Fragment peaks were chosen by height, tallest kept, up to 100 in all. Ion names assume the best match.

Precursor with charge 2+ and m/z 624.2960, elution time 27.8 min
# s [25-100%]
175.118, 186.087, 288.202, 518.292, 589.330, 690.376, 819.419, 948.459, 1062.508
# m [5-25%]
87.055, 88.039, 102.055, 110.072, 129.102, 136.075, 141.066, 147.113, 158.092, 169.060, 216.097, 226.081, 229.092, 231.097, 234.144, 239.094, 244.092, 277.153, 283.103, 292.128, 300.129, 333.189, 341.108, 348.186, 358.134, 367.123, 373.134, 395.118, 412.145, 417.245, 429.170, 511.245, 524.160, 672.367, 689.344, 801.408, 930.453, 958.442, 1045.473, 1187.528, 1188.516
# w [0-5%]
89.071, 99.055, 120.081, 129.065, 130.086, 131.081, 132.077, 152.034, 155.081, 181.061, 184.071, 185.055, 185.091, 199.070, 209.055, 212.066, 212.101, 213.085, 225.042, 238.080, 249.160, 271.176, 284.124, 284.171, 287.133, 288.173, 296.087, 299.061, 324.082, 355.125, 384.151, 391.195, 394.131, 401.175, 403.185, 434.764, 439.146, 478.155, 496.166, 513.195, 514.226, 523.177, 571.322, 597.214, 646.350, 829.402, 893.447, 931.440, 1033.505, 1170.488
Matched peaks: 175.118 = y1 +R, 288.202 = y2 +I, 417.245 = y3 +E, 518.292 = y4 +T, 589.330 = y5 +A, 690.376 = y6 +T, 819.419 = y7 +E, 948.459 = y8 +E, 1062.508 = y9 +N, 186.087 = b2 +AN, 300.129 = b3 +N, 429.170 = b4 +E, 271.176 = y2-NH3, 571.322 = y5-H2O, 672.367 = y6-H2O, 801.408 = y7-H2O, 930.453 = y8-H2O, 931.440 = y8-NH3, 1045.473 = y9-NH3, 169.060 = b2-NH3, 283.103 = b3-NH3, 412.145 = b4-NH3, 158.092 = a2, 401.175 = a4, 213.085 = internal ET-H2O, 216.097 = internal NE-CO, 226.081 = internal NE-H2O, 229.092 = internal NN, 231.097 = internal ET, 244.092 = internal NE, 355.125 = internal NEE-H2O, 358.134 = internal NNE, 373.134 = internal NEE, 87.055 = imm(N), 102.055 = imm(E)
Proposed peptide: ANNEETATEIR
How sure: 99%
Next best: nothing close
Molecular formula: C49H82N16O22
Precursor error: -1.2 ppm
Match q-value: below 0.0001

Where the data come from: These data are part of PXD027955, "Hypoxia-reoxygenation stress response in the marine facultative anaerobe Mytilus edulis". Source species: Mytilus edulis. Recorded for this sample: material: digestive gland mitochondria; extract: phosphoprotein enrichment; treatment: hypoxia-reoxygenation (10 min anoxia, 15 min reoxygenation). For digestion, trypsin was used. For these measurements the instrument was Q Exactive.